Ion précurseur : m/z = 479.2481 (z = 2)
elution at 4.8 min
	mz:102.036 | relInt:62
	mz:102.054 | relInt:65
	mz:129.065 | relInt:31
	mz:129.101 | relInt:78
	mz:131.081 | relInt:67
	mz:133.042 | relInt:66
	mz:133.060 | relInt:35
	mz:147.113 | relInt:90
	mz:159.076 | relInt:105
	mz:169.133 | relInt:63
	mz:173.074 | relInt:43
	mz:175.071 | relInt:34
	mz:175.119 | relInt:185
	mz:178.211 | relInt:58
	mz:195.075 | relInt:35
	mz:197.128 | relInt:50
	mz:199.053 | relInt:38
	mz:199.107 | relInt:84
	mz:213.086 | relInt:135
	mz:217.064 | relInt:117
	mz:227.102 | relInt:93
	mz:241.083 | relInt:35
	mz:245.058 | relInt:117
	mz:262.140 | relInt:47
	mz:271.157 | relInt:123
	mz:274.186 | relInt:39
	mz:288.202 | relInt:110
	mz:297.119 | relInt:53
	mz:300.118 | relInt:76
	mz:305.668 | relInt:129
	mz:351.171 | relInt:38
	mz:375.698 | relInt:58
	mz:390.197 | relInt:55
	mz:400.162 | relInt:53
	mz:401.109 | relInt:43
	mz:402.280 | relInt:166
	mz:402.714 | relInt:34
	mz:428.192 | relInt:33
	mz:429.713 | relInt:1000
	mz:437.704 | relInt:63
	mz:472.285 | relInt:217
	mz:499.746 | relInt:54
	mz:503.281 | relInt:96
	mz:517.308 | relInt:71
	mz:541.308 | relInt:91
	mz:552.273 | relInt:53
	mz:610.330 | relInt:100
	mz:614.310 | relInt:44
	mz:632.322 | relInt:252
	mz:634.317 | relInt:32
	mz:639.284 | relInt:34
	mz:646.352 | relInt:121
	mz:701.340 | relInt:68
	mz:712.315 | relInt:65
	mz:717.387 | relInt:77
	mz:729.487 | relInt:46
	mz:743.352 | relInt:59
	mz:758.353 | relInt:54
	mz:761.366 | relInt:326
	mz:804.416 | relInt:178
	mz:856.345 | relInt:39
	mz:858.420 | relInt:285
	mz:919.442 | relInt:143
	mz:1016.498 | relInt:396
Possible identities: {"VPEELQDK": "99%"}
Mods: none | Monoisotopic mass: 956.4815 Da | Bonds covered: 7 of 7 | Neutral mass: 956.482 Da | Order not shown by the fragments: none
Fragment assignments: [(147.11, "y1+ +K"), (262.14, "y2+ +D"), (390.20, "y3+ +Q"), (503.28, "y4+ +L"), (632.32, "y5+ +E"), (761.37, "y6+ +E"), (858.42, "y7+ +P"), (429.71, "y7++"), (197.13, "b2+ +VP"), (129.10, "y1-H2O+"), (614.31, "y5-H2O+"), (743.35, "y6-H2O+"), (169.13, "a2+"), (712.32, "int PEELQD"), (102.05, "immonium E")]

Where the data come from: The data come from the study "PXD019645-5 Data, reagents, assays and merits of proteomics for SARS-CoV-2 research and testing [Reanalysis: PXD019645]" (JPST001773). Proteolysis: trypsin. For these measurements the instrument was Orbitrap Fusion Lumos.